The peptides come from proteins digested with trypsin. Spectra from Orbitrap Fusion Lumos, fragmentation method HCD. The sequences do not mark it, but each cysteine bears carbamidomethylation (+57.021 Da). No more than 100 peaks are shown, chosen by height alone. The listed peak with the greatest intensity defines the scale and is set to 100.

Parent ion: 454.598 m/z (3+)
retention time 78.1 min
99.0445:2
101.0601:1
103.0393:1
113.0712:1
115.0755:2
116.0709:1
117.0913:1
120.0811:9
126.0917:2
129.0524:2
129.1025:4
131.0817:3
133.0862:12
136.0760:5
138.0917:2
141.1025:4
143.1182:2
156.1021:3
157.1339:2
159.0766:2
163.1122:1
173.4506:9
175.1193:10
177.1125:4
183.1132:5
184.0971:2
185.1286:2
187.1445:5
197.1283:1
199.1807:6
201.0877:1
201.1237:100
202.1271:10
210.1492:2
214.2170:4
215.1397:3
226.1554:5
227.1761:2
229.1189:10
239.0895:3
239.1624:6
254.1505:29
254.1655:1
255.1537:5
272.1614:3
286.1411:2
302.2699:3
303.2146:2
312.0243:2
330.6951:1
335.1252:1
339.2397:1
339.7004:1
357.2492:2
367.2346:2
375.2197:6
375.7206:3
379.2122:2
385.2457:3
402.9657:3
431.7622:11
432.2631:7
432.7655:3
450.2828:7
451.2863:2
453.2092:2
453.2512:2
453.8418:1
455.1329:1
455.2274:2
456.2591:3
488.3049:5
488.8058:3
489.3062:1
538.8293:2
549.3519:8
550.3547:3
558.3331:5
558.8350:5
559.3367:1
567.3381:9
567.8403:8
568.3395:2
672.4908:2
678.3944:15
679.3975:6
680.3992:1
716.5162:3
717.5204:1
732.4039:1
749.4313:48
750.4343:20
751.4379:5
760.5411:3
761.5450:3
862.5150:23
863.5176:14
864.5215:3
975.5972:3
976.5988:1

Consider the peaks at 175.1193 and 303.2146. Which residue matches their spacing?
Taking the difference yields 128.0953, in agreement with lysine (K), residue mass 128.0950.

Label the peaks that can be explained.
y1 +R	175.1193
y2 +K	303.2146
y3 +F	450.2828
y4 +V	549.3519
y5 +E	678.3944
y5++	339.7004
y6 +A	749.4313
y6++	375.2197
y7 +I	862.5150
y7++	431.7622
y8 +I	975.5972
y8++	488.3049
y9++ +T	538.8293
y10++ +G	567.3381
b2 +DL	229.1189
b3 +G	286.1411
y5-H2O++	330.6951
y6-NH3	732.4039
y10-H2O++	558.3331
a2	201.1237
GT-CO internal	131.0817
IA-CO internal	157.1339
GT internal	159.0766
IA internal	185.1286
TI-CO internal	187.1445
TI-H2O internal	197.1283
II-CO internal	199.1807
AE internal	201.0877
TI internal	215.1397
II internal	227.1761
LGT-H2O internal	254.1505
LGT internal	272.1614
LGTI internal	385.2457
imm(F)	120.0811
a2 13C	202.1271
LGT-H2O internal 13C	255.1537
y6++ 13C	375.7206
y7++ 13C	432.2631
y7++ 13C2	432.7655
y3 13C	451.2863
y8++ 13C	488.8058
y8++ 13C2	489.3062
y4 13C	550.3547
y10-H2O++ 13C	558.8350
y10-H2O++ 13C2	559.3367
y10++ 13C	567.8403
y10++ 13C2	568.3395
y5 13C	679.3975
y5 13C2	680.3992
y6 13C	750.4343
y6 13C2	751.4379
y7 13C	863.5176
y7 13C2	864.5215
y8 13C	976.5988

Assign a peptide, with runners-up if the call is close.
DLGTIIAEVFKR
ID confidence: firm, 99%

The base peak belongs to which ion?
The m/z 201.1237 peak is a2, meaning the first 2 residues (DL), charge 1+, minus CO.

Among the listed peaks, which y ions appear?
y1, y2, y3, y4, y5, y6, y7, y8, y9 and y10.

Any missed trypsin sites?
Uncut after K11; total 1.

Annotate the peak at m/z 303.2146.
It is y2 at m/z 303.2146: the last 2 residues (KR), charge 1+.